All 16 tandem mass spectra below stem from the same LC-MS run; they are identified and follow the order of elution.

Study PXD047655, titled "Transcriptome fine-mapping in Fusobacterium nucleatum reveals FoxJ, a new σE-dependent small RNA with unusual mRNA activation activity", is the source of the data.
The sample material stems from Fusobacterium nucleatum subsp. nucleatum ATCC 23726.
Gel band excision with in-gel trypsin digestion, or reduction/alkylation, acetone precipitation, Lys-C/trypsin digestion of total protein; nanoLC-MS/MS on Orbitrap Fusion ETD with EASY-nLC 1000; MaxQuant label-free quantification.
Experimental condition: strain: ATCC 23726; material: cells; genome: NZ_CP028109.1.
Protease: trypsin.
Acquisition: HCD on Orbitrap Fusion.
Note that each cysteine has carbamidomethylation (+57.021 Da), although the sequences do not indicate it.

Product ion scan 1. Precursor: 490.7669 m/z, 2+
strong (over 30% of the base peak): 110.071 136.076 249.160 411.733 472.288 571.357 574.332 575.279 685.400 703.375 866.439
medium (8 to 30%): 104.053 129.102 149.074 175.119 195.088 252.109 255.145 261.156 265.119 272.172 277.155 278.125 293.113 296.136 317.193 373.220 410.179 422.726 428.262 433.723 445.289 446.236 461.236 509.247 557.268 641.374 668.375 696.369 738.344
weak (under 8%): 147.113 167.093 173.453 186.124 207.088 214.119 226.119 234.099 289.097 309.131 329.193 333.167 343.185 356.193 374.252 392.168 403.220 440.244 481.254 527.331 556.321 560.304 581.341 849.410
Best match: TGHNVVTPR
Confidence: 99%
Molecular formula: C41H69N15O13; Error: -0.7 ppm
Ion assignments: y1 = 175.119 | y2 = 272.172 | y3 = 373.220 | y4 = 472.288 | y5 = 571.357 | y6 = 685.400 | y7++ = 411.733 | y8++ = 440.244 | b3 = 296.136 | b4 = 410.179 | b5 = 509.247 | y2-NH3 = 255.145 | y3-NH3 = 356.193 | y6-NH3 = 668.375 | y7-NH3++ = 403.220 | b3-H2O = 278.125 | b4-H2O = 392.168 | a5 = 481.254 | internal GHN = 309.131 | Imm-H = 110.071
Probable co-eluting peptide: IYEEAARK (2+), giving y1 = 147.113 | b2 = 277.155 | y3 = 374.252 | y4 = 445.289 | y5 = 574.332 | y6 = 703.375 | y7 = 866.439

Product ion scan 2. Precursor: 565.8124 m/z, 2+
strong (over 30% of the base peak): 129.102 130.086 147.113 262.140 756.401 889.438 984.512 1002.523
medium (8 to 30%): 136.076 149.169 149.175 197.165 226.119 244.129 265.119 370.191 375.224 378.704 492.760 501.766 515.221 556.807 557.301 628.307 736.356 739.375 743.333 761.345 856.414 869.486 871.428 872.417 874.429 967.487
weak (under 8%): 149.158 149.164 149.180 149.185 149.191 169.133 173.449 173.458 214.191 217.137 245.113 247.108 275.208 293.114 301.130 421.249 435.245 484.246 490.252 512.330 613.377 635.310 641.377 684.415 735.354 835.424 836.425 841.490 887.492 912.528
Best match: KINREDLDK
Confidence: 99%
Molecular formula: C47H83N15O17; Error: +1.0 ppm
Ion assignments: y1 = 147.113 | y2 = 262.140 | y3 = 375.224 | y4 = 490.252 | y7 = 889.438 | y8 = 1002.523 | y8++ = 501.766 | b4 = 512.330 | b5 = 641.377 | b6 = 756.401 | b6++ = 378.704 | b7 = 869.486 | b7++ = 435.245 | b8 = 984.512 | b8++ = 492.760 | y1-H2O = 129.102 | y1-NH3 = 130.086 | y2-H2O = 244.129 | y2-NH3 = 245.113 | y7-H2O = 871.428 | y7-NH3 = 872.417 | b6-NH3 = 739.375 | b6-NH3++ = 370.191 | b8-NH3 = 967.487 | b8-NH3++ = 484.246 | a2 = 214.191 | a5 = 613.377 | a7 = 841.490 | prec-H2O++ = 556.807 | prec-NH3++ = 557.301 | internal NRED = 515.221

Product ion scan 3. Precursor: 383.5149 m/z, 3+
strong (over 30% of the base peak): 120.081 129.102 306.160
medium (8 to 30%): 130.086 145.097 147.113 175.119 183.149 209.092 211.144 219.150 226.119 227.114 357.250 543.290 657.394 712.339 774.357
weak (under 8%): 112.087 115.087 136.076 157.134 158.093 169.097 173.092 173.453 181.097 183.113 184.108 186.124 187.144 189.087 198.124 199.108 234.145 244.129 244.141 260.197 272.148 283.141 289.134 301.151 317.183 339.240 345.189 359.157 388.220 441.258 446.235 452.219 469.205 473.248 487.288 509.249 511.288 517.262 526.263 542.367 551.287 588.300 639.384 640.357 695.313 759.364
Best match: MSRPQQDMR
Confidence: 90%
Molecular formula: C44H77N17O15S2; Error: +0.2 ppm
Ion assignments: y1 = 175.119 | y2 = 306.160 | y6 = 774.357 | y8++ = 509.249 | y1-NH3 = 158.093 | y2-NH3 = 289.134 | Imm-R-NH3 = 112.087

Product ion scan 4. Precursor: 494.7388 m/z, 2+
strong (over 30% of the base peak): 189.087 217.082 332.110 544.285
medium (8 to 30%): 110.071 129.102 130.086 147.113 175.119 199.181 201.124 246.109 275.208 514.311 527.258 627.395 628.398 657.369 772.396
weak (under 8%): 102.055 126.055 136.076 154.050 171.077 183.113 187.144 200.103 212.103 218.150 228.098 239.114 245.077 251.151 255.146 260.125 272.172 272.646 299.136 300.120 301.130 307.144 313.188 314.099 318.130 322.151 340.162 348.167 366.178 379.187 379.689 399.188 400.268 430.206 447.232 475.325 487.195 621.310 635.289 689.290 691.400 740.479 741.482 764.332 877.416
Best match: SEDIPNSAR
Confidence: 99%
Molecular formula: C39H65N13O17; Error: +0.9 ppm
Ion assignments: y1 = 175.119 | y4 = 447.232 | y5 = 544.285 | y5++ = 272.646 | y6 = 657.369 | y7 = 772.396 | b2 = 217.082 | b3 = 332.110 | y4-NH3 = 430.206 | y5-NH3 = 527.258 | b3-H2O = 314.099 | a2 = 189.087 | internal PN = 212.103 | internal ED = 245.077 | internal PNS = 299.136 | Imm-E = 102.055
Probable co-eluting peptide: SGTLLNKPR (2+), giving b3 = 246.109 | y2 = 272.172 | y3 = 400.268 | y4 = 514.311 | y5 = 627.395 | y6 = 740.479

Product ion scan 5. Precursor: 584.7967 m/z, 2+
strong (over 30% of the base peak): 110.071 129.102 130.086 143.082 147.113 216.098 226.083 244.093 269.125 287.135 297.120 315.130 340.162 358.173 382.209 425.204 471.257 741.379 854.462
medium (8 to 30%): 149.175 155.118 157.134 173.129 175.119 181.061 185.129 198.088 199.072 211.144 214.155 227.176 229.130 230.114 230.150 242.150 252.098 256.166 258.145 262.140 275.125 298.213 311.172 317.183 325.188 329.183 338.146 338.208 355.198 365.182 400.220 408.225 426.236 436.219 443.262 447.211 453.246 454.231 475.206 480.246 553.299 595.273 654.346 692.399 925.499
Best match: ENALSTKYDK
Confidence: 99%
Molecular formula: C50H81N13O19; Error: +1.4 ppm
Ion assignments: y1 = 147.113 | y2 = 262.140 | y3 = 425.204 | y4 = 553.299 | y5 = 654.346 | y6 = 741.379 | y7 = 854.462 | y8 = 925.499 | b2 = 244.093 | b3 = 315.130 | b8++ = 454.231 | y1-H2O = 129.102 | y1-NH3 = 130.086 | b2-H2O = 226.083 | b3-H2O = 297.120 | a2 = 216.098 | a3 = 287.135 | internal STK = 317.183 | internal STKY = 480.246

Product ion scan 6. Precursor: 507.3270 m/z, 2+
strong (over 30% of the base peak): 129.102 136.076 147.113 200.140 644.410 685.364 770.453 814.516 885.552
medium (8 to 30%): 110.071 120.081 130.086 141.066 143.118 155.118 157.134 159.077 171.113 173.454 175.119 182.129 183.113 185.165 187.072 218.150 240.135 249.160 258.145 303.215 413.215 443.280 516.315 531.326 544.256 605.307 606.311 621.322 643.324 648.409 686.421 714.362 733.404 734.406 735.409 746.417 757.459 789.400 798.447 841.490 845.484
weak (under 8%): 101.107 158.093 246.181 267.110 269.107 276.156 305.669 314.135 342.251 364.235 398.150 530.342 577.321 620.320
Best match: KAGILLDRK
Confidence: 99%
Molecular formula: C45H84N14O12; Error: +0.1 ppm
Ion assignments: y1 = 147.113 | y2 = 303.215 | y4 = 531.326 | y5 = 644.410 | y7 = 814.516 | y8 = 885.552 | y8++ = 443.280 | b2 = 200.140 | y1-H2O = 129.102 | y1-NH3 = 130.086 | b2-H2O = 182.129 | b2-NH3 = 183.113 | b3-NH3 = 240.135 | a1 = 101.107

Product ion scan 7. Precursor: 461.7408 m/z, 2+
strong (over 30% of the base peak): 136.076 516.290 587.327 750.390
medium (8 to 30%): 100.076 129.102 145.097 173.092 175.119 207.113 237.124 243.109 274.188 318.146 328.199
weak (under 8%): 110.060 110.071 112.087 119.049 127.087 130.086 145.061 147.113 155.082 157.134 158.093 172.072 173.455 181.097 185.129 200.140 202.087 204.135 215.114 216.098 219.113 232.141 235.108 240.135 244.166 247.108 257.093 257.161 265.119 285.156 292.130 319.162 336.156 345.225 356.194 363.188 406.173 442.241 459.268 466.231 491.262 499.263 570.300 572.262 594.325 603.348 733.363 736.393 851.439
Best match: ATYAGNIGR
Confidence: 99%
Molecular formula: C39H63N13O13; Error: +0.2 ppm
Ion assignments: y1 = 175.119 | y2 = 232.141 | y3 = 345.225 | y4 = 459.268 | y5 = 516.290 | y6 = 587.327 | y7 = 750.390 | y8 = 851.439 | b2 = 173.092 | b3 = 336.156 | y1-NH3 = 158.093 | y2-NH3 = 215.114 | y3-NH3 = 328.199 | y4-NH3 = 442.241 | y5-NH3 = 499.263 | y6-NH3 = 570.300 | y7-NH3 = 733.363 | b2-H2O = 155.082 | b3-H2O = 318.146 | a2 = 145.097 | internal GN = 172.072 | internal YA-CO = 207.113 | internal YA = 235.108 | internal TY-CO = 237.124 | internal AGN = 243.109 | internal TY-H2O = 247.108 | internal TY = 265.119 | internal GNI = 285.156 | internal YAG = 292.130 | internal AGNI = 356.194 | internal YAGN = 406.173 | Imm-R-NH3 = 112.087 | Imm-Y = 136.076

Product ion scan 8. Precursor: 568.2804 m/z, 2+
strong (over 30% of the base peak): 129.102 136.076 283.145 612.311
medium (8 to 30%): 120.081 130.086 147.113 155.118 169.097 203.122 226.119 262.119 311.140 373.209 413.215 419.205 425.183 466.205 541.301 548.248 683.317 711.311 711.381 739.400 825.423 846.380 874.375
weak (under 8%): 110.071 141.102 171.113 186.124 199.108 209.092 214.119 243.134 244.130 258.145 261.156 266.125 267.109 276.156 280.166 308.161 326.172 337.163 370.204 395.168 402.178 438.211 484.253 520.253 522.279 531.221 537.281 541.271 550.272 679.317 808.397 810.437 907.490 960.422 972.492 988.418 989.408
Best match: YFNVAGAHEK
Confidence: 99%
Molecular formula: C52H74N14O15; Error: +0.4 ppm
Ion assignments: y1 = 147.113 | y2 = 276.156 | y3 = 413.215 | y4 = 484.253 | y5 = 541.271 | y6 = 612.311 | y7 = 711.381 | y8 = 825.423 | y9 = 972.492 | b2 = 311.140 | b3 = 425.183 | y1-H2O = 129.102 | y1-NH3 = 130.086 | y2-H2O = 258.145 | y8-NH3 = 808.397 | a2 = 283.145 | internal VA = 171.113 | internal NV-CO = 186.124 | internal NV = 214.119 | internal FN = 262.119 | internal GAH = 266.125 | internal HE = 267.109 | internal AGAH = 337.163 | internal GAHE = 395.168 | Imm-H = 110.071 | Imm-F = 120.081 | Imm-Y = 136.076
Probable co-eluting peptide: RFDEYYNK (2+), giving y2 = 261.156 | b3 = 419.205 | b4 = 548.248 | b5 = 711.311 | b6 = 874.375 | b7 = 988.418

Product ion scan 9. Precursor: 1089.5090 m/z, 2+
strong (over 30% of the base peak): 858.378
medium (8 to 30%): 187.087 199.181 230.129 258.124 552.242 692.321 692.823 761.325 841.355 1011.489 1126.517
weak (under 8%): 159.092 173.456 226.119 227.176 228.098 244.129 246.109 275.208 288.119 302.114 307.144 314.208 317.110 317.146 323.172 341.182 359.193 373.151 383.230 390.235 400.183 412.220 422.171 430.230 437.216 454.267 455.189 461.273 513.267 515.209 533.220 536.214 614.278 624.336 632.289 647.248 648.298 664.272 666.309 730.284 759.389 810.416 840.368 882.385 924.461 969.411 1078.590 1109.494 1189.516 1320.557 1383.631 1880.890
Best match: IISSAATDVMTTEPPQNDCK
Confidence: 99%
Molecular formula: C89H148N24O35S2; Error: +2.5 ppm
Ion assignments: y2 = 307.144 | y3 = 422.171 | y4 = 536.214 | y5 = 664.272 | y6 = 761.325 | y7 = 858.378 | y10 = 1189.516 | y11 = 1320.557 | b2 = 227.176 | b3 = 314.208 | b8 = 759.389 | y5-NH3 = 647.248 | y7-H2O = 840.368 | y7-NH3 = 841.355 | y8-H2O = 969.411 | b4-H2O = 383.230 | b5-H2O = 454.267 | a2 = 199.181 | internal PQ = 226.119 | internal SSA-H2O = 228.098 | internal AAT = 244.129 | internal SSA = 246.109 | internal ATD = 288.119 | internal SSAA = 317.146 | internal PPQ = 323.172 | internal ISSA = 359.193 | internal PPQN = 437.216 | internal PQND = 455.189 | internal PPQND = 552.242

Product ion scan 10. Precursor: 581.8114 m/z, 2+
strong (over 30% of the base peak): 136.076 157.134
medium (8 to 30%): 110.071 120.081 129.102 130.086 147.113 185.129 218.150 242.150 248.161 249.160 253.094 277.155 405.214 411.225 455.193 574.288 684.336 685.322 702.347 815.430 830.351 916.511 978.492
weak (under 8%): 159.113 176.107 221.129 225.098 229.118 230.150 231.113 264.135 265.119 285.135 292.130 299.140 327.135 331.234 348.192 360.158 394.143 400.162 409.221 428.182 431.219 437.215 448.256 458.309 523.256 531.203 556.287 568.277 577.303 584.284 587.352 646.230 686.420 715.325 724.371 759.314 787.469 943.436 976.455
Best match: AIYLQYYTK
Confidence: 99%
Molecular formula: C57H83N11O15; Error: +1.1 ppm
Ion assignments: y1 = 147.113 | y2 = 248.161 | y3 = 411.225 | y4 = 574.288 | y5 = 702.347 | y6 = 815.430 | y7 = 978.492 | b2 = 185.129 | b3 = 348.192 | y1-H2O = 129.102 | y1-NH3 = 130.086 | y2-H2O = 230.150 | y5-H2O = 684.336 | y5-NH3 = 685.322 | a2 = 157.134 | internal LQ = 242.150 | internal IY-CO = 249.160 | internal QY-CO = 264.135 | internal YT = 265.119 | internal IY = 277.155 | internal QY = 292.130 | internal YY-CO = 299.140 | internal YY = 327.135 | internal YLQ = 405.214 | internal YYT = 428.182 | internal QYY = 455.193 | internal YLQY = 568.277 | Imm-Y = 136.076
Probable co-eluting peptide: ALDHFMDLAK (2+), giving y2 = 218.150 | y3 = 331.234 | b4 = 437.215 | y5 = 577.303 | b5 = 584.284 | b6 = 715.325 | y6 = 724.371 | b7 = 830.351 | b8 = 943.436 | y8 = 976.455

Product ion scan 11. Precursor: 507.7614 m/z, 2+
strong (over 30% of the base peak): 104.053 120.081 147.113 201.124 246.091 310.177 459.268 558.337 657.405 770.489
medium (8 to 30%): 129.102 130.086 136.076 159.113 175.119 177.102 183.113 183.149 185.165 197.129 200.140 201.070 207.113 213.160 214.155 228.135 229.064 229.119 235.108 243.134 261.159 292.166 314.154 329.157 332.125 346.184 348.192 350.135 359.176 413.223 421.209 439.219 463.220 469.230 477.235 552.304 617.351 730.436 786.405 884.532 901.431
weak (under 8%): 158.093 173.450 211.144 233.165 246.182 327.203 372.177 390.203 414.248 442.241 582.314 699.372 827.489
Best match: LDSFLEYK
Confidence: 99%
Molecular formula: C48H71N9O15; Error: +1.3 ppm
Ion assignments: y1 = 147.113 | y2 = 310.177 | y3 = 439.219 | y4 = 552.304 | y5 = 699.372 | y6 = 786.405 | y7 = 901.431 | b2 = 229.119 | b4 = 463.220 | y1-H2O = 129.102 | y1-NH3 = 130.086 | y2-H2O = 292.166 | y3-H2O = 421.209 | a2 = 201.124 | internal DSF-H2O = 332.125 | internal SFL = 348.192 | internal DSF = 350.135 | internal FLE = 390.203 | internal SFLE = 477.235 | Imm-F = 120.081 | Imm-Y = 136.076
Probable co-eluting peptide: MNLVVLNGR (2+), giving y1 = 175.119 | b2 = 246.091 | y3 = 346.184 | b3 = 359.176 | y4 = 459.268 | y5 = 558.337 | y6 = 657.405 | y7 = 770.489 | y8 = 884.532

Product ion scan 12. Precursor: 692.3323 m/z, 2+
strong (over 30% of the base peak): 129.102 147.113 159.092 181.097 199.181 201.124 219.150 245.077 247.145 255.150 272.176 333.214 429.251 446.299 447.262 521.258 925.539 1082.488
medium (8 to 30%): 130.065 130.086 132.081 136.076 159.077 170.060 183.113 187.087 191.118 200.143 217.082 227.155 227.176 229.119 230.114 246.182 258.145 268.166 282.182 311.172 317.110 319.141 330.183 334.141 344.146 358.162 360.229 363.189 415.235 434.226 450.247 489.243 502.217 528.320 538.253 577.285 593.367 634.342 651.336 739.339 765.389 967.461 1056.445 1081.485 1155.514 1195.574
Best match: DEVFQYLNNNK
Confidence: 90%
Molecular formula: C61H90N16O21; Error: +2.5 ppm
Ion assignments: y1 = 147.113 | y4 = 489.243 | y6 = 765.389 | b2 = 245.077 | b3 = 344.146 | y1-H2O = 129.102 | y1-NH3 = 130.086 | a2 = 217.082 | Imm-Y = 136.076
Probable co-eluting peptide: WLDSNMLSASEK (2+), giving y3 = 363.189 | y4 = 434.226 | y5 = 521.258 | y6 = 634.342 | y10 = 1081.485

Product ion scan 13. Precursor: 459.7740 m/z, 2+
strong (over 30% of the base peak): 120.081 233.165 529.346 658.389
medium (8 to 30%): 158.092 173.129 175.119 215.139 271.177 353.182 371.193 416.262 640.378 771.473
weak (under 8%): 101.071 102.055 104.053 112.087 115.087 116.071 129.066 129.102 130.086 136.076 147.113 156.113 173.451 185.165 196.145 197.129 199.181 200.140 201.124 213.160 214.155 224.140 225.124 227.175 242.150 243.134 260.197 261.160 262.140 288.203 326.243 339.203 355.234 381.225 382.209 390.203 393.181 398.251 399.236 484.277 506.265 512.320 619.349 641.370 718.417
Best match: FIEIQIR
Confidence: 99%
Molecular formula: C43H71N11O11; Error: -0.0 ppm
Ion assignments: y1 = 175.119 | y2 = 288.203 | y3 = 416.262 | y4 = 529.346 | y5 = 658.389 | y6 = 771.473 | b2 = 261.160 | b3 = 390.203 | y1-NH3 = 158.092 | y2-NH3 = 271.177 | y3-H2O = 398.251 | y3-NH3 = 399.236 | y4-NH3 = 512.320 | y5-H2O = 640.378 | a2 = 233.165 | internal IQ-CO = 214.155 | internal IE-CO = 215.139 | internal IE-H2O = 225.124 | internal IQ = 242.150 | internal IE = 243.134 | internal EIQ-H2O = 353.182 | internal IQI = 355.234 | internal EIQ = 371.193 | internal IEIQ = 484.277 | Imm-Q = 101.071 | Imm-E = 102.055 | Imm-R-NH3 = 112.087 | Imm-F = 120.081

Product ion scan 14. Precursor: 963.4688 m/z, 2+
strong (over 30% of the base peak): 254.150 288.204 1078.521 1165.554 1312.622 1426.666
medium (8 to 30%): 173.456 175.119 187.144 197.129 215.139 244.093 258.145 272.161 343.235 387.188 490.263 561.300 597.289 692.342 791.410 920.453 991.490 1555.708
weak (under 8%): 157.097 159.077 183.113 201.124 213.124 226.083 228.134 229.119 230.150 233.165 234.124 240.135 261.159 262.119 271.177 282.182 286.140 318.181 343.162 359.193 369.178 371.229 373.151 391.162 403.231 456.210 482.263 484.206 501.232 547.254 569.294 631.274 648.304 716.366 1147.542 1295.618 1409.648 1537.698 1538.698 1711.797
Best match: ITGVENFSSAEVMASDLR
Confidence: 99%
Molecular formula: C81H132N22O30S; Error: +1.6 ppm
Ion assignments: y1 = 175.119 | y2 = 288.204 | y3 = 403.231 | y4 = 490.263 | y5 = 561.300 | y6 = 692.342 | y7 = 791.410 | y8 = 920.453 | y9 = 991.490 | y10 = 1078.521 | y11 = 1165.554 | y12 = 1312.622 | y13 = 1426.666 | y14 = 1555.708 | y16 = 1711.797 | b2 = 215.139 | b3 = 272.161 | b4 = 371.229 | y2-NH3 = 271.177 | y11-H2O = 1147.542 | y12-NH3++ = 648.304 | y13-NH3 = 1409.648 | y14-H2O = 1537.698 | b2-H2O = 197.129 | b3-H2O = 254.150 | b5-H2O = 482.263 | b6-NH3 = 597.289 | a2 = 187.144 | a4 = 343.235 | internal GV = 157.097 | internal TG = 159.077 | internal VE-CO = 201.124 | internal EN-H2O = 226.083 | internal VE = 229.119 | internal NF-CO = 234.124 | internal TGV-H2O = 240.135 | internal EN = 244.093 | internal TGV = 258.145 | internal NF = 262.119 | internal GVE = 286.140 | internal VEN = 343.162 | internal ENF-H2O = 373.151 | internal TGVE = 387.188 | internal ENF = 391.162 | y14-H2O isotope = 1538.698

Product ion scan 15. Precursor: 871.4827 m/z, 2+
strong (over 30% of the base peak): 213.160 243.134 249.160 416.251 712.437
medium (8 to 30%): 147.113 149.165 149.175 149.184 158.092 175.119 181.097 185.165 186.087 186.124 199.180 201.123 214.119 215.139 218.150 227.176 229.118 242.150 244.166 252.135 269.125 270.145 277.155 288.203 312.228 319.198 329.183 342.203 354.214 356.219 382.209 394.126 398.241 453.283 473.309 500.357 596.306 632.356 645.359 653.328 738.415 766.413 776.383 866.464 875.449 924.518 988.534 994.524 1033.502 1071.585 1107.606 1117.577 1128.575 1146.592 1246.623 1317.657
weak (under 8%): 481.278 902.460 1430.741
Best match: VIVIAEEIVTEEEIR
Confidence: 99%
Molecular formula: C77H132N18O27; Error: -0.0 ppm
Ion assignments: y1 = 175.119 | y2 = 288.203 | y6 = 776.383 | y7 = 875.449 | y8 = 988.534 | y9 = 1117.577 | y10 = 1246.623 | y11 = 1317.657 | y12 = 1430.741 | b2 = 213.160 | b3 = 312.228 | y1-NH3 = 158.092 | a2 = 185.165

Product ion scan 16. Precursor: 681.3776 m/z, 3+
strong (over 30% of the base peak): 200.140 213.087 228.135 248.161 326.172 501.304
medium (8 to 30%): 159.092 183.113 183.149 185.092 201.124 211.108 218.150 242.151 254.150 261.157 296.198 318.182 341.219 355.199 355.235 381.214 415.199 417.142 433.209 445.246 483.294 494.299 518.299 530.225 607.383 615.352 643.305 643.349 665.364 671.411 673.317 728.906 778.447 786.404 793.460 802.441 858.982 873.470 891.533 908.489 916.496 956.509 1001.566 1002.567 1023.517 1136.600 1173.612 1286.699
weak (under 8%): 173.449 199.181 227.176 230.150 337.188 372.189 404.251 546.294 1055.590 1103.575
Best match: IPDLFGLIGDKSDGIPGVTK
Confidence: 99%
Molecular formula: C93H152N22O29; Error: +0.7 ppm
Ion assignments: y2 = 248.161 | y4 = 404.251 | y5 = 501.304 | y7 = 671.411 | y9 = 873.470 | y10 = 1001.566 | y12 = 1173.612 | y13 = 1286.699 | y15++ = 728.906 | y16++ = 802.441 | y17++ = 858.982 | y18++ = 916.496 | b3 = 326.172 | b6 = 643.349 | y2-H2O = 230.150 | y5-H2O = 483.294 | y5-H2O++ = 242.151 | y19-NH3++ = 956.509 | a2 = 183.149 | a6 = 615.352 | internal PGV = 254.150 | internal LFG = 318.182 | internal PGVT = 355.199 | internal DLFG = 433.209 | y10 isotope = 1002.567
Probable co-eluting peptide: LNIDDWLIYAK (2+), giving y2 = 218.150 | b2 = 228.135 | b3 = 341.219 | y3 = 381.214 | y4 = 494.299 | y5 = 607.383 | y6 = 793.460 | y7 = 908.489 | y8 = 1023.517 | y9 = 1136.600